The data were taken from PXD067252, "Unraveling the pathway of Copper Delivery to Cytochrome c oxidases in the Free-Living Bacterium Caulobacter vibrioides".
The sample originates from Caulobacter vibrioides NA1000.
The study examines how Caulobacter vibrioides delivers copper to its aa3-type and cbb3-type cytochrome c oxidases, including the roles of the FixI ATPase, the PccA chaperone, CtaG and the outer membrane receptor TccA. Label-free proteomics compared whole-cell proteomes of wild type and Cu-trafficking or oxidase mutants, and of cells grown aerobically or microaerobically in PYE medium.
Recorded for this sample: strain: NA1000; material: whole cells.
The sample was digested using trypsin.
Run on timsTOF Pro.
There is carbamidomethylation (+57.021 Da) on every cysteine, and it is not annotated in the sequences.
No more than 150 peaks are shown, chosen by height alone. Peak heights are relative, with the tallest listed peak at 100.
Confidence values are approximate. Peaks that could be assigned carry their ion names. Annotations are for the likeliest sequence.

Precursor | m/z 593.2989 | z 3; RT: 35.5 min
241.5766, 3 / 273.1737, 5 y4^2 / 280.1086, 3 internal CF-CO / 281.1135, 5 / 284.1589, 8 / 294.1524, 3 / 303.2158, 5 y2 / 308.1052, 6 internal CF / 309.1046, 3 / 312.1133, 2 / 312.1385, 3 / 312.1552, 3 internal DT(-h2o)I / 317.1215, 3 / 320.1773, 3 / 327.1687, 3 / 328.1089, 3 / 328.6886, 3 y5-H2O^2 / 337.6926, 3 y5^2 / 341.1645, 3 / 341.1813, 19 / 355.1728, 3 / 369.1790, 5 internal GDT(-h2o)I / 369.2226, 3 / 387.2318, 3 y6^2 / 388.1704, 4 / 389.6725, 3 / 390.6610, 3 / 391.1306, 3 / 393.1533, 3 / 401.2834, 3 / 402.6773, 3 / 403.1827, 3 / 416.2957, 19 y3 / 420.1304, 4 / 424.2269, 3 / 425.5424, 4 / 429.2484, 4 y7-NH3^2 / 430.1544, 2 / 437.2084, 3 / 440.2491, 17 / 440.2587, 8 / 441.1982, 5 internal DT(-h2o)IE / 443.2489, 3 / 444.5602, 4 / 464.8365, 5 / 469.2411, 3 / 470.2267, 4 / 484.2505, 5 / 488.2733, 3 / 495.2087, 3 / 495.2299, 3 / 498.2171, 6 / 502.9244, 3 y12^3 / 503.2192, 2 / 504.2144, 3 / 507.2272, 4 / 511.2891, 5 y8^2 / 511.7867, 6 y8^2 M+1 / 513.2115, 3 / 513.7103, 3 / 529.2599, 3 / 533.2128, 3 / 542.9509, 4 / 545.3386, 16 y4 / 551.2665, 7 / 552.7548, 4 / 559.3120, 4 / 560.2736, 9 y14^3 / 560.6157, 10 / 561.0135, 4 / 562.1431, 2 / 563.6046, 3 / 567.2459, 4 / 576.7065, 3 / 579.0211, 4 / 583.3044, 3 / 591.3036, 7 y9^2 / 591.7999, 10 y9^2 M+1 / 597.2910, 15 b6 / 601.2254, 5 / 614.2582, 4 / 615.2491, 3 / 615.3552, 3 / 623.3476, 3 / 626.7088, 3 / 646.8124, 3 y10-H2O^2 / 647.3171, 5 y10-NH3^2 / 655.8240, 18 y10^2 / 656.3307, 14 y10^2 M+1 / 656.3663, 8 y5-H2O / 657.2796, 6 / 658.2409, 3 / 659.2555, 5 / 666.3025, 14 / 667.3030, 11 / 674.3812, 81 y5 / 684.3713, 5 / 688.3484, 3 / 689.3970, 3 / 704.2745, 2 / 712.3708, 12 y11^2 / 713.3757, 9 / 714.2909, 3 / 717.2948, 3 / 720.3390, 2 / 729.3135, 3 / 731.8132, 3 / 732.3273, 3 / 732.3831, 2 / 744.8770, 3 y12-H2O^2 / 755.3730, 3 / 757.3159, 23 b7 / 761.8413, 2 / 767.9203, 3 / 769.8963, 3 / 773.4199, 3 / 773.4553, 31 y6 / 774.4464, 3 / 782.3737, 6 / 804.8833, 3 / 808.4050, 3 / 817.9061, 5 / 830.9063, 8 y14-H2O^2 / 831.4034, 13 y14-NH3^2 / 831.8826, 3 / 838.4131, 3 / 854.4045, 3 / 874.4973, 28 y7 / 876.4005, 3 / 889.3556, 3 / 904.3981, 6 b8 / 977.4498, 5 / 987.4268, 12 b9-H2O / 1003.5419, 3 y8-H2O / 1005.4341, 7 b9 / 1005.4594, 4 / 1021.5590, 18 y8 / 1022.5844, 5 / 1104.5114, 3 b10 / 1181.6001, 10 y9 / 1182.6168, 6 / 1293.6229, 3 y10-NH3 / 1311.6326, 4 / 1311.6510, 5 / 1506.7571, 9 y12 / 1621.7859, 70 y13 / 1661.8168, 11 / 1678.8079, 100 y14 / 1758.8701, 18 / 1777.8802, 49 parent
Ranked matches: {"VGDT(-h2o)IECFTVEEIKR": "70%", "VGD(-h2o)TIECFTVEEIKR": "15%"}
The site of the modification is ambiguous.
Taxon: Caulobacter vibrioides